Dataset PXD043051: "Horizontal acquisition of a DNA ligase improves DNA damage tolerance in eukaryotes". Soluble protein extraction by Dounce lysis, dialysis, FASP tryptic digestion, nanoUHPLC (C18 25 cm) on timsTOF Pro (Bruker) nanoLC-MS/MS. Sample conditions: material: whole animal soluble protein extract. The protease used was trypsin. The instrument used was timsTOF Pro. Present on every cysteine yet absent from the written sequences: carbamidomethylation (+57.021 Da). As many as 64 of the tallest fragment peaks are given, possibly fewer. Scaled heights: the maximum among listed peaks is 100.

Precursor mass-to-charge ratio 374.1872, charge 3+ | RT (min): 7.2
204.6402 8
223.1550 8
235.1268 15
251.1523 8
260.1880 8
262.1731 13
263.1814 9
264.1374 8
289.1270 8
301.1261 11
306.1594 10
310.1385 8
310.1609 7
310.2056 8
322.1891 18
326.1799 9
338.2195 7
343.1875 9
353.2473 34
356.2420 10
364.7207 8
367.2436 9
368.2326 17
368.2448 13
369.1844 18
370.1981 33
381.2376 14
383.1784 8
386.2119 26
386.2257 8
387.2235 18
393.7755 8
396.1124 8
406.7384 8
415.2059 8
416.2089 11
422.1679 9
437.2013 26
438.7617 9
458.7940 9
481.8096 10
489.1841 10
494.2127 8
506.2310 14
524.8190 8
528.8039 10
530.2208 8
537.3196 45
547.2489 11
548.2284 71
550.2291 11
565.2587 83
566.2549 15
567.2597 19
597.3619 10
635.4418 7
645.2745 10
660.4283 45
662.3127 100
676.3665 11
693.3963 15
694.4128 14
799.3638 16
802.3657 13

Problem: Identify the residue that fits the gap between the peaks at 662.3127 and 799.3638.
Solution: The gap amounts to 137.0511; the matching residue is histidine (H) at residue mass 137.0589.

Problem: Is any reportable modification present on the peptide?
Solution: None.

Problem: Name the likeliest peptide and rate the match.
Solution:
#1 AHIHPQMMR (probable)

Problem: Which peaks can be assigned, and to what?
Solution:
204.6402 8 ?
223.1550 8 ?
235.1268 15 ?
251.1523 8 ?
260.1880 8 ?
262.1731 13 ?
263.1814 9 ?
264.1374 8 ?
289.1270 8 ?
301.1261 11 ?
306.1594 10 y2
310.1385 8 ?
310.1609 7 ?
310.2056 8 ?
322.1891 18 b3
326.1799 9 ?
338.2195 7 ?
343.1875 9 ?
353.2473 34 ?
356.2420 10 ?
364.7207 8 ?
367.2436 9 ?
368.2326 17 ?
368.2448 13 ?
369.1844 18 ?
370.1981 33 ?
381.2376 14 ?
383.1784 8 ?
386.2119 26 ?
386.2257 8 ?
387.2235 18 ?
393.7755 8 ?
396.1124 8 ?
406.7384 8 ?
415.2059 8 ?
416.2089 11 ?
422.1679 9 ?
437.2013 26 y3
438.7617 9 ?
458.7940 9 ?
481.8096 10 ?
489.1841 10 ?
494.2127 8 ?
506.2310 14 ?
524.8190 8 ?
528.8039 10 ?
530.2208 8 ?
537.3196 45 ?
547.2489 11 y4-18
548.2284 71 y4-17
550.2291 11 ?
565.2587 83 y4
566.2549 15 ?
567.2597 19 ?
597.3619 10 ?
635.4418 7 ?
645.2745 10 ?
660.4283 45 ?
662.3127 100 y5
676.3665 11 ?
693.3963 15 ?
694.4128 14 ?
799.3638 16 y6
802.3657 13 ?

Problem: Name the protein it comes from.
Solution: U-box domain-containing protein (JYZ213_LOCUS655, A0A813MJJ5, Adineta steineri), residues 164 to 172 (other genes whose proteins hold it: 5).

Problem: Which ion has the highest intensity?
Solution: m/z 662.3127 is identified as y5, representing the last 5 residues (PQMMR), charge 1+.

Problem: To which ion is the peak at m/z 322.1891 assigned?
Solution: The ion observed at m/z 322.1891 is b3. It represents the first 3 residues (AHI), charge 1+.